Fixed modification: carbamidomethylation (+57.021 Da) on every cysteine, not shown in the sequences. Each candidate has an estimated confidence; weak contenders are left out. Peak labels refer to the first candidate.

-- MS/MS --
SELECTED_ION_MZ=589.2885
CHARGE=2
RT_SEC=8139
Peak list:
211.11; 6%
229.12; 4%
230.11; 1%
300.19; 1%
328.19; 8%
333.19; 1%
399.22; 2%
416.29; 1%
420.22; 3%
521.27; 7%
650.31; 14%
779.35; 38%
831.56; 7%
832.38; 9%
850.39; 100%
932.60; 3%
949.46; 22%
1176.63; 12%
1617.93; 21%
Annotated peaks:
333.19  y3 +ASR
420.22  y4 +S
521.27  y5 +T
650.31  y6 +E
779.35  y7 +E
850.39  y8 +A
949.46  y9 +V
229.12  b2 +[Acetyl]-SV
328.19  b3 +V
399.22  b4 +A
832.38  y8-H2O
211.11  b2-H2O
300.19  a3
Putative peptide: [Acetyl]-SVVAEETSASR 99%
Modifications: acetylation on the N-terminus
Chemical formula: C47H80N14O21
Explained intensity: 82%
Backbone bonds with an ion: 7 of 10
Neutral mass: 1176.562 Da
Order not shown by the fragments: S1-V2, A9-R11

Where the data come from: Source species: Physcomitrium patens. Proteins were subjected to digestion with trypsin. Tandem mass spectra were obtained on LTQ Orbitrap Velos.